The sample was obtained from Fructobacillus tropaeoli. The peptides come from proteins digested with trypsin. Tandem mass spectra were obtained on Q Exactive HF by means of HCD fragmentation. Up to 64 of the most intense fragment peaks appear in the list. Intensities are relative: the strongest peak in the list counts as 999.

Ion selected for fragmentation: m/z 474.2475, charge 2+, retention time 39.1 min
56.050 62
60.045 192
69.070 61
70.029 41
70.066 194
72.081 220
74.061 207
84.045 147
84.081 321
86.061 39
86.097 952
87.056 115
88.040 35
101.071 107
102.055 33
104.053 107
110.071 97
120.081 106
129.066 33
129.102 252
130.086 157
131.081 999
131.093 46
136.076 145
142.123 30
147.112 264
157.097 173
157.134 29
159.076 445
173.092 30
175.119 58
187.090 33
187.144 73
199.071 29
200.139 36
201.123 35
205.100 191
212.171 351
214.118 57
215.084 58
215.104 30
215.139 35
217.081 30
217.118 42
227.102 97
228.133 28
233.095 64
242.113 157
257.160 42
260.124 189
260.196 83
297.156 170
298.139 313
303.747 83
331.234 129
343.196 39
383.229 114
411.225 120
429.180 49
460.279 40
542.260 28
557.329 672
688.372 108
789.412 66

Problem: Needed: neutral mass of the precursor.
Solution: Taking the proton mass 1.00728 off the m/z and then multiplying by 2 gives 946.480 Da.

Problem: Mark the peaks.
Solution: 147.112 y(1), 260.196 y(2), 331.234 y(3), 460.279 y(4), 557.329 y(5), 688.372 y(6), 789.412 y(7), 159.076 b(2), 260.124 b(3), 129.102 y(1)-H2O, 130.086 y(1)-NH3, 242.113 b(3)-H2O, 60.045 a(1), 131.081 a(2), 173.092 internal AT, 205.100 internal TM-CO, 215.084 internal TM-H2O, 227.102 internal PE, 233.095 internal TM, 298.139 internal PEA, 411.225 internal PEAI, 429.180 internal MPEA, 70.066 imm. P, 74.061 imm. T, 84.045 imm. E-H2O, 84.081 imm. K-NH3, 86.097 imm. L/I, 102.055 imm. E, 104.053 imm. M

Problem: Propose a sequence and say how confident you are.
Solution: SATMPEAIK (near certain)

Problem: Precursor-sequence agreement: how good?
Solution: m/z (calc) = 474.2470; error = +1.1 ppm.

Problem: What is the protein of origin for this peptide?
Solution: Superfamily II DNA and RNA helicase (SrmB) (R53137_KAKDMLNK_01056, A0ABN9YUM9), residues 181 to 189; number of other genes with the same peptide: 1.